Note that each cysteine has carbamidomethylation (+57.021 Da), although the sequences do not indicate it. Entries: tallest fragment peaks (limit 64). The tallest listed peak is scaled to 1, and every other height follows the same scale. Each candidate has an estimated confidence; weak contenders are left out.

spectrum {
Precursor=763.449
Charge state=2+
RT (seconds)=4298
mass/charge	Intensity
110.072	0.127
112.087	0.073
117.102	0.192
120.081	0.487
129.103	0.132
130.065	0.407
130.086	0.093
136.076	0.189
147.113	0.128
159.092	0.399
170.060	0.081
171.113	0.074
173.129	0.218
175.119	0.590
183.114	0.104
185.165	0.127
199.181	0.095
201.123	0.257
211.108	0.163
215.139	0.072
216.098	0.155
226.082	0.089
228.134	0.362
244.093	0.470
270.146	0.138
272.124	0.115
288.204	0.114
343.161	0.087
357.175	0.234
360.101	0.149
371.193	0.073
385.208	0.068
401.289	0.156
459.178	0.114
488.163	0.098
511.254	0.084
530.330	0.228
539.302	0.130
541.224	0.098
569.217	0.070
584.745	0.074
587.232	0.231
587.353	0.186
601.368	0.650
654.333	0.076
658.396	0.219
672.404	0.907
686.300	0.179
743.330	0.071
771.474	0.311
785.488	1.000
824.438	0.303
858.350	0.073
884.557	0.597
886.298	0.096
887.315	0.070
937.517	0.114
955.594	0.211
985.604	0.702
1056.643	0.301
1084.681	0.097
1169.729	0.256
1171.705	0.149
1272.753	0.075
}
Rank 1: NEILTAILAPLTTR, probability 0.99
Modified residues: none
Calculated monoisotopic mass: 1524.8875 Da
Cleavages seen: 8 of 13
From protein: Alpha-ketoglutarate-dependent dioxygenase FTO (FTO, A0A5F9CDX7)
Position in protein: 431-444
Observed mass: 1524.883 Da
Ion assignments:
y1: 175.119
y5: 587.353
y7: 771.474
y8: 884.557
y9: 955.594
y10: 1056.643
y11: 1169.729
b2: 244.093
b3: 357.175
b2-H2O: 226.082
a2: 216.098
imm. R-NH3: 112.087
Likely interfering peptide: VQDDEVGDGTTSVTVLAAELLR, charge 3, m/z 763.39; its peaks: b2 228.134, y2 288.204, b3 343.161, y3 401.289, y4 530.330, b5 587.232, y5 601.368, y6 672.404, b6 686.300, y7 785.488, b8 858.350, y9 985.604, y10 1084.681, y11 1171.705, y12 1272.753

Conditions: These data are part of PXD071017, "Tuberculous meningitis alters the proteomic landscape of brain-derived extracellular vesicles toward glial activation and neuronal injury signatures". The sample comes from Oryctolagus cuniculus. Recorded for this sample: material: brain-derived extracellular vesicles. enzyme=trypsin. Acquired on Orbitrap Exploris 240.